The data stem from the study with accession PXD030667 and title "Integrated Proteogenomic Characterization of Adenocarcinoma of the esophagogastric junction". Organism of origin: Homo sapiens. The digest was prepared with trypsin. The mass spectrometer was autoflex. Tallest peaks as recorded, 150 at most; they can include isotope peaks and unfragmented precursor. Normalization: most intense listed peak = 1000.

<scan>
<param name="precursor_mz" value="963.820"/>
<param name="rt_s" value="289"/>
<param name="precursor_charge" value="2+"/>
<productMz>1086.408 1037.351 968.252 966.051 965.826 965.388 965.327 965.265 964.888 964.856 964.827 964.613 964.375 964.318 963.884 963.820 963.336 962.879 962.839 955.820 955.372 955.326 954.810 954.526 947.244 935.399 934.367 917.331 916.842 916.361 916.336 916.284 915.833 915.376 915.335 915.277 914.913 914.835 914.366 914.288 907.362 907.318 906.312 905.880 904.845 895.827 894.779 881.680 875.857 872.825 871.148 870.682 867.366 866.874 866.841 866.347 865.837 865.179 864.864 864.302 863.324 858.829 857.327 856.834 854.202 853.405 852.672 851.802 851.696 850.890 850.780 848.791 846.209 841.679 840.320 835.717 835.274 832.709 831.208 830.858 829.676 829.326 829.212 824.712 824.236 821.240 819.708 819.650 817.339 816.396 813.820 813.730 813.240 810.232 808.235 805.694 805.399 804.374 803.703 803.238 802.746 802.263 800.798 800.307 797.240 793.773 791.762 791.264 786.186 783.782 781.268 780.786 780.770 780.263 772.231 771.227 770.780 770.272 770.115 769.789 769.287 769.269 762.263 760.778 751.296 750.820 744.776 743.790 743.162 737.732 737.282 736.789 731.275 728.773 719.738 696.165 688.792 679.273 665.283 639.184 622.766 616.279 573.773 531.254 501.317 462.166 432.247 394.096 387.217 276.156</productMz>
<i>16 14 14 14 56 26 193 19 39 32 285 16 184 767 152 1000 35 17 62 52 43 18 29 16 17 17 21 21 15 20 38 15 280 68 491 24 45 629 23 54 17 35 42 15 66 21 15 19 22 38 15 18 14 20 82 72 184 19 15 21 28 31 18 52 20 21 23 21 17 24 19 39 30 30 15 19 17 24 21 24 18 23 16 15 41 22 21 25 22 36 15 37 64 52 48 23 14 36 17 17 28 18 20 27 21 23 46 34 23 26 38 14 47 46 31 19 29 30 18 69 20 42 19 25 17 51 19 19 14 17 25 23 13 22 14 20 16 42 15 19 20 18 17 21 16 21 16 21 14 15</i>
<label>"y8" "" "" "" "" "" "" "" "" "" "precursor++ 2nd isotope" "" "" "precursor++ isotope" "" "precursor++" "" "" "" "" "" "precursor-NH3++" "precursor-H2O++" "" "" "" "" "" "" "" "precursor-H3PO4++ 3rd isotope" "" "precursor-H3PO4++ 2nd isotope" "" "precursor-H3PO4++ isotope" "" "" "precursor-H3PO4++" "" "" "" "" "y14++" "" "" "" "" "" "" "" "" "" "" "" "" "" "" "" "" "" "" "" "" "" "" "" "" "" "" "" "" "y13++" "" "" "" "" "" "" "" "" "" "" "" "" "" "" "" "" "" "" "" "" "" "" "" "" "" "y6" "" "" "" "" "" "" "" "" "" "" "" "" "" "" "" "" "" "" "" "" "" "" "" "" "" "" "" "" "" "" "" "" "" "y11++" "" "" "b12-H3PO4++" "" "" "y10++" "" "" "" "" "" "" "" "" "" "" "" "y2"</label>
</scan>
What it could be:
  DDGS[Phospho]DRDS[Phospho]DREQDEK, 0.90
Elemental formula: C65H105N23O41P2
Monoisotopic mass: 1925.6314 Da
Bonds covered: 7 of 14
From protein: Translocation protein SEC63 homolog (SEC63, Q9UGP8)
Position in protein: 590-604
Neutral mass: 1925.625 Da
Residues whose order the peaks leave open: G3-S4, R6-D7, S8-D9, R10-D13, E14-K15